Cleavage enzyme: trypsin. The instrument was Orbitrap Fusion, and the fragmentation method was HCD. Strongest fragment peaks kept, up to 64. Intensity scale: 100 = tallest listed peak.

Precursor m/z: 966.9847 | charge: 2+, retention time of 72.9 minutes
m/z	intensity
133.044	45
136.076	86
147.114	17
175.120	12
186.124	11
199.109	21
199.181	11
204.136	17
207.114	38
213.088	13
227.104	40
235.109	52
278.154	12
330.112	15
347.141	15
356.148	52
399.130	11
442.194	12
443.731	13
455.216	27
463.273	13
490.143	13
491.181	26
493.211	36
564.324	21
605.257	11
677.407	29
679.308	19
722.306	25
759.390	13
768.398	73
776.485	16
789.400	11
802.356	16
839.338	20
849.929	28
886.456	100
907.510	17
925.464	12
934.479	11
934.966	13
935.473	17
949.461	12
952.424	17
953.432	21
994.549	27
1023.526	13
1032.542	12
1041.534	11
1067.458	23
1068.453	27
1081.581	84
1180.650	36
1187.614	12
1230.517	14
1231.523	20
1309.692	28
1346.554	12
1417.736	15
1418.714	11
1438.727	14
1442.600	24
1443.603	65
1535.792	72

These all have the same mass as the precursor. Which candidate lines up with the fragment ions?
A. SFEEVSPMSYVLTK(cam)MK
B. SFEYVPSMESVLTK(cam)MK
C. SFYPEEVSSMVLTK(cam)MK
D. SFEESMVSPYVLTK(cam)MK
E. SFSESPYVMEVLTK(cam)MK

Candidate C, SFYPEEVSSMVLTK(cam)MK.

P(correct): 0.85
Identified fragments: 136.076 Y immonium; 147.114 y1; 199.109 internal PE-CO; 207.114 a2; 227.104 internal PE; 235.109 b2; 278.154 y2; 356.148 internal PEE; 455.216 internal PEEV; 463.273 y3; 564.324 y4; 677.407 y5; 759.390 y13-H2O 2+; 768.398 y13 2+; 849.929 y14 2+; 907.510 y7; 994.549 y8; 1081.581 y9; 1180.650 y10; 1309.692 y11; 1438.727 y12; 1535.792 y13